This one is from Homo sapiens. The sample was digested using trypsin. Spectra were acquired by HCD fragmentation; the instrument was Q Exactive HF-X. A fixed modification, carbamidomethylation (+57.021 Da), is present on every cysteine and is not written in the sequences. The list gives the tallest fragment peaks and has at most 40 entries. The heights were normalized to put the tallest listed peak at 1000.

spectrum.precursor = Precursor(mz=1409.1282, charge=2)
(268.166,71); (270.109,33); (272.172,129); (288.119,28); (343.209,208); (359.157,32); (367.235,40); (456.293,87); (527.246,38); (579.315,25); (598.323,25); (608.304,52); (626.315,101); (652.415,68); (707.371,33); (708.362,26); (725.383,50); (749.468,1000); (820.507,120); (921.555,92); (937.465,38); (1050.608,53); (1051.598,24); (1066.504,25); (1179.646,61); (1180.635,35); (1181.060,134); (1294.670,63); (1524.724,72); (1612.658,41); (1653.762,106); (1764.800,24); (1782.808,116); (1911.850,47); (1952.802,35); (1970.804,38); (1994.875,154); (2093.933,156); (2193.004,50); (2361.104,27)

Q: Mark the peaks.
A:
y2 +PR	272.172
y3 +A	343.209
y4 +I	456.293
y6 +PV	652.415
y7 +P	749.468
y8 +A	820.507
y9 +T	921.555
y11 +EE	1179.646
y12 +D	1294.670
y14 +DD	1524.724
y15 +E	1653.762
y16 +E	1782.808
y17 +E	1911.850
b3 +GTE	288.119
b4 +A	359.157
b6 +PA	527.246
b7 +V	626.315
b8 +V	725.383
y16-H2O	1764.800
y18-H3PO4	1994.875
y22-H3PO4	2361.104
y22-H3PO4++	1181.060
b3-H2O	270.109
b7-H2O	608.304
b8-H2O	707.371
b10-H3PO4	937.465
b11-H3PO4	1066.504
b19-H3PO4	1970.804
a7	598.323
internal-PAV	268.166
internal-PAVV	367.235

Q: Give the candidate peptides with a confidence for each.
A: {"GTEAPAVVT[+79.9663]EEEDDDEETAPPVIAPR": 0.99}